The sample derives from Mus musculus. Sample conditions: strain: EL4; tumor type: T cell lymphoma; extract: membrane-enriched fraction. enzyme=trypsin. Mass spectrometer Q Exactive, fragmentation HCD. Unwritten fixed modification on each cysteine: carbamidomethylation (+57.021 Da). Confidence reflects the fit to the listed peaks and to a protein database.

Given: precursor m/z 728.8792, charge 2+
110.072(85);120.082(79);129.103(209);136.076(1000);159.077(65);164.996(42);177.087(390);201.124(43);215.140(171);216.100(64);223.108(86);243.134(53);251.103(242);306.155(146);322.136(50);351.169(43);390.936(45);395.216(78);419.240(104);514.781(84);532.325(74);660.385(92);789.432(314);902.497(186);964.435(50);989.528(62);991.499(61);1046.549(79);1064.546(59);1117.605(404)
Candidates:
1. PAHILQEISGAYSA [confident, 99%]
Modified residues: none
Elemental formula: C65H101N17O21
Calculated monoisotopic mass: 1455.7358 Da
Backbone bonds with an ion: 10 of 13
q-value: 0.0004
Protein match: Stearoyl-CoA desaturase 2 (Scd2, P13011)
Residues: 2-15
Fragment annotation: 110.072 (imm(H)), 136.076 (imm(Y)), 159.077 (y2-H2O), 177.087 (y2), 201.124 (int IS), 215.140 (int EI-CO), 216.100 (int SGA), 223.108 (int YS-CO), 243.134 (int EI), 251.103 (int YS), 306.155 (b3), 322.136 (y3-H2O), 395.216 (b7^2), 419.240 (b4), 514.781 (b10-H2O^2), 532.325 (b5), 660.385 (b6), 789.432 (b7), 902.497 (b8), 989.528 (b9), 1046.549 (b10), 1117.605 (b11)